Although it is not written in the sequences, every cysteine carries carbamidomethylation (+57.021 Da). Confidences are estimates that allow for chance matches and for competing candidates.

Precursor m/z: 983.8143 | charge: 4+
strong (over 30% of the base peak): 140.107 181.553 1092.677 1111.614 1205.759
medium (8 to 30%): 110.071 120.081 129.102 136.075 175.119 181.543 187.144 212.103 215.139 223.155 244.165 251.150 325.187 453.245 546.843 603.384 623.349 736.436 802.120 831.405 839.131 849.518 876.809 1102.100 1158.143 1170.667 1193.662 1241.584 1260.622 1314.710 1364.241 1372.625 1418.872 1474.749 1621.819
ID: HLQLAVRNDEELN(+0.98)KLLGGVTIAQGGVLPNIQAVLLPK
Match confidence: outside chance
Other contenders: HLQLAVRN(+0.98)DEELNKLLGGVTIAQGGVLPNIQAVLLPK (outside chance)
Observed mass: 3931.228 Da
Peaks accounted for, taking the likeliest candidate:
  110.071 imm. H
  129.102 y1-H2O
  187.144 int TI-CO
  212.103 int PN
  215.139 int TI
  223.155 a2
  244.165 y2
  251.150 b2
  325.187 int LPN
  453.245 int PNIQ
  546.843 y10^2+
  603.384 y11^2+
  623.349 int PNIQAV
  876.809 b25^3+
  1092.677 y10
  1158.143 b21^2+
  1193.662 b22^2+
  1205.759 y11
  1314.710 b25^2+
  1364.241 b26^2+
  1418.872 y14

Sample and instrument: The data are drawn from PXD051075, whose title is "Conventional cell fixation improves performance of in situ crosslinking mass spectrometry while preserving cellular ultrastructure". Organisms in this study: Escherichia coli and Homo sapiens. Proteins were proteolysed with trypsin. Acquired on Orbitrap Eclipse with HCD.